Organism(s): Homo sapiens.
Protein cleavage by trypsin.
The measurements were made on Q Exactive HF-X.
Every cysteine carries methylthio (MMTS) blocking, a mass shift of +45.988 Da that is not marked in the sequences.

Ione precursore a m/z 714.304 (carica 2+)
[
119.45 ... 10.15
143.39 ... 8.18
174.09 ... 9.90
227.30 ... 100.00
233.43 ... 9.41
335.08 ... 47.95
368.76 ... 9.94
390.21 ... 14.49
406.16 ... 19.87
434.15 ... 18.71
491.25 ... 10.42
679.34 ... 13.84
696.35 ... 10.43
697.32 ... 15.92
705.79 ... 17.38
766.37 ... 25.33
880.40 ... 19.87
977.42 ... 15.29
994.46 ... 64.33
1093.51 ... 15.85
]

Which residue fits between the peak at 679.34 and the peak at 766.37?
Measured gap 87.03 versus residue mass 87.03: a match to serine (S).

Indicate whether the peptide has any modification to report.
No, none.

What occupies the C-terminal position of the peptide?
R, that is, arginine.

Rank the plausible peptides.
CANVNNSSTTSQR
Certainty: very strong, 99%
Also possible: none close

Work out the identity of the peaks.
335.08  b3
390.21  y3
406.16  a4
434.15  b4
491.25  y4
679.34  y6
705.79  precursor-NH3²⁺
766.37  y7
880.40  y8
977.42  y9-NH3
994.46  y9
1093.51  y10